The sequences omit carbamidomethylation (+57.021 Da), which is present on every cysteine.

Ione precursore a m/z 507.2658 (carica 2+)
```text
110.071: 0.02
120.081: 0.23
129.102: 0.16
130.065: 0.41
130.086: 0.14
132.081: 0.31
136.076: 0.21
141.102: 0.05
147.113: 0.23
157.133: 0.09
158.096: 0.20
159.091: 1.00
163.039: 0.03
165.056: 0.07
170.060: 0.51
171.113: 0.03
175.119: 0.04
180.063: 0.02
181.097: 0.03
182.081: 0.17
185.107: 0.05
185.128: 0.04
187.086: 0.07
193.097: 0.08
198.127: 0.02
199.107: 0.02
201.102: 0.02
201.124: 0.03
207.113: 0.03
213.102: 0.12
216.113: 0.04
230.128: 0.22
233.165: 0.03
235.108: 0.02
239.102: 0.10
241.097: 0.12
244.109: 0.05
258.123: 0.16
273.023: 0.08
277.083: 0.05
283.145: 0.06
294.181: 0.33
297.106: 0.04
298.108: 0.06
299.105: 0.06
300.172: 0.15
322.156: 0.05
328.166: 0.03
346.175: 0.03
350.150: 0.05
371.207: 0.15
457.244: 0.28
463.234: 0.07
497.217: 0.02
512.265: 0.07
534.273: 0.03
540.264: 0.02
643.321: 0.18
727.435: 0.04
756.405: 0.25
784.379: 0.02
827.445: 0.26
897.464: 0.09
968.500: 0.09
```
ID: WALWYFK, 99%
Formula: C55H68N10O9; Calculated monoisotopic mass: 1012.5171 Da; Precursor error: -0.0 ppm; Share of listed intensity explained: 56%; Cleavages seen: 6 of 6; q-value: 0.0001; Source protein: Eukaryotic translation initiation factor 4E family member 1c isoform X1 (eif4e1c, A0AC58H109); Observed mass: 1012.517 Da
Labelled peaks: imm. F 120.081; y1-H2O 129.102; y1-NH3 130.086; imm. Y 136.076; y1 147.113; int AL-CO 157.133; imm. W 159.091; int AL 185.128; a2 230.128; b2 258.123; y2 294.181; int LW 300.172; int WY-CO 322.156; int WY 350.150; b3 371.207; y3 457.244; int LWY 463.234; int WYF 497.217; int ALWY 534.273; y4 643.321; y5 756.405; y6 827.445

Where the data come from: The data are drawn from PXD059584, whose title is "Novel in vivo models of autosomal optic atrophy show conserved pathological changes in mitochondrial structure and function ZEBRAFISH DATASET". The origin of the sample is Danio rerio. Conditions of this sample: material: larval heads. Proteolysis was carried out with trypsin. The instrument in this experiment was Q Exactive. The peak lists were processed by MaxQuant, which moves fragments of known charge to their 1+ m/z.